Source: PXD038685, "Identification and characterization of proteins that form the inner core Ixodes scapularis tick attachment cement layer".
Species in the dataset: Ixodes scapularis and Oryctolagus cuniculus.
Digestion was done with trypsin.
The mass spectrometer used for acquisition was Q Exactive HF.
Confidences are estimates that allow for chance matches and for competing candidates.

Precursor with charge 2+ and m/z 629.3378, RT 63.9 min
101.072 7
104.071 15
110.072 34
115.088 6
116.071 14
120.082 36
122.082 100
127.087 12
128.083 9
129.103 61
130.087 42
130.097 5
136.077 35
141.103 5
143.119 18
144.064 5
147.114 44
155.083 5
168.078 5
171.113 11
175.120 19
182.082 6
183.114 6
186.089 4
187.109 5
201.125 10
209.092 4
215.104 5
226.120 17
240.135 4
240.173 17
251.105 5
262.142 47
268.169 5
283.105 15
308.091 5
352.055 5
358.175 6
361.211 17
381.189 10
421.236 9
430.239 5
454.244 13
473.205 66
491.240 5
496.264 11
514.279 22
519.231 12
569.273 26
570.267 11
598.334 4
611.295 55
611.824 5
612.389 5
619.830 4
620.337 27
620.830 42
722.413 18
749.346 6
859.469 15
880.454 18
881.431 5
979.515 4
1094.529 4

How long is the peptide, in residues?
11 amino acid residues.

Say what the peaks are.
{"101.072": "a1", "110.072": "imm H", "120.082": "imm F", "129.103": "y1-H2O", "130.087": "y1-NH3", "147.114": "y1", "168.078": "b2-H2O", "186.089": "b2", "262.142": "y2", "283.105": "b3-NH3", "361.211": "y3", "381.189": "b4-H2O", "421.236": "y7-H2O 2+", "430.239": "y7 2+", "519.231": "b5-NH3", "620.337": "p-H2O 2+", "620.830": "p-NH3 2+", "722.413": "y6", "859.469": "y7", "979.515": "b9-NH3", "1094.529": "b10-NH3"}

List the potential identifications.
QGNVHTFLVDK
ID confidence: near certain